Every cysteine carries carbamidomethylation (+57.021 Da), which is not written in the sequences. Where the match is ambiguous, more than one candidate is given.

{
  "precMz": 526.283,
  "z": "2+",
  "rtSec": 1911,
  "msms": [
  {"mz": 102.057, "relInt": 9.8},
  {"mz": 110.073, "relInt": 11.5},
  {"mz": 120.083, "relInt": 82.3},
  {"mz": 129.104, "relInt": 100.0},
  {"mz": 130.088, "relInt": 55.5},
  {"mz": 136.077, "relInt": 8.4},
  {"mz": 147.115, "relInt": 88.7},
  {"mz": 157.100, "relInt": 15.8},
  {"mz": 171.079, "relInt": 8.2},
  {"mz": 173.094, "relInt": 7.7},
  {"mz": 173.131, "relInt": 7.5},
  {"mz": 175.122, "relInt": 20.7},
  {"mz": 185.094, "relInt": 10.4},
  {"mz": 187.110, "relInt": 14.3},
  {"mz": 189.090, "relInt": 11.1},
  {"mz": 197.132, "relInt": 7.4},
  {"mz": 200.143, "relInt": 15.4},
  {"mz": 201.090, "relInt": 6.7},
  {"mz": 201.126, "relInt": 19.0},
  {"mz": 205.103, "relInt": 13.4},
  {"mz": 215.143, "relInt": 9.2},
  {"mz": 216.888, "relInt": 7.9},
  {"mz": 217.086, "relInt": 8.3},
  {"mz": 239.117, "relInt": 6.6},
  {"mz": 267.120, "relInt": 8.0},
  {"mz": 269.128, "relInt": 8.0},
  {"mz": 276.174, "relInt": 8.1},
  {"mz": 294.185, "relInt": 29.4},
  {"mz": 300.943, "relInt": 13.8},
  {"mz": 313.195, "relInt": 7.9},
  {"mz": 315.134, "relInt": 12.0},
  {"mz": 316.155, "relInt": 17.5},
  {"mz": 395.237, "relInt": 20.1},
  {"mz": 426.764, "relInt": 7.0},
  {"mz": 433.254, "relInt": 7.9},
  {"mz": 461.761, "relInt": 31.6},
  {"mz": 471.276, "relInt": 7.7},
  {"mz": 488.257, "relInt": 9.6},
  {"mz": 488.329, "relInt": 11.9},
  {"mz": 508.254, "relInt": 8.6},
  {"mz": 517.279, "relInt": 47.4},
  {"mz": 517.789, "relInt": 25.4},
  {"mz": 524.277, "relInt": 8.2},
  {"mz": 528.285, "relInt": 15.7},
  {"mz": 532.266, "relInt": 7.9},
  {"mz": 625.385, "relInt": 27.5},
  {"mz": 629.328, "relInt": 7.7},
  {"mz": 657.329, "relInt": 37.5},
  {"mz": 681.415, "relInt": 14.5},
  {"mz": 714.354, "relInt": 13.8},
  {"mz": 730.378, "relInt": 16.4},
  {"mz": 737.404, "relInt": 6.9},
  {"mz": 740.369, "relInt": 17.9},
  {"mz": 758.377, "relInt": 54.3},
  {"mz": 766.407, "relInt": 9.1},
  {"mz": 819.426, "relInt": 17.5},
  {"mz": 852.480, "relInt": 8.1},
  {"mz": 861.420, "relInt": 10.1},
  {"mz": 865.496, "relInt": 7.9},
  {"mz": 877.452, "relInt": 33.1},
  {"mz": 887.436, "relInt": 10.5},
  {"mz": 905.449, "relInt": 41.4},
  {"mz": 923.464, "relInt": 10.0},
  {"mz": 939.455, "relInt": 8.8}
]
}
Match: ERIEETFK
Posterior probability: 99%
Alternative assignments: none in contention
Molecular formula: C46H74N12O16
Monoisotopic mass: 1050.5346 Da
Share of listed intensity explained: 58%
Neutral mass: 1050.551 Da
Order taken from the database: I3-E4
Fragment matches: {"102.057": "a1", "120.083": "Imm-F", "129.104": "y1-H2O", "130.088": "y1-NH3", "147.115": "y1", "269.128": "b2-NH3", "276.174": "y2-H2O", "294.185": "y2", "395.237": "y3", "461.761": "y7^2+", "517.279": "prec-H2O^2+", "524.277": "y4", "528.285": "b4", "657.329": "b5", "740.369": "b6-H2O", "758.377": "b6", "766.407": "y6", "877.452": "a7", "887.436": "b7-H2O", "905.449": "b7"}

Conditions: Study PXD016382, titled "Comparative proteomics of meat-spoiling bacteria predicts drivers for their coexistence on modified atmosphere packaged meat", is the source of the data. Recorded for this sample: material: bacterial cells; medium: meat simulation medium; time: exponential growth phase. Digestion of the proteins employed trypsin. Instrument: Q Exactive HF-X (fragmentation by HCD).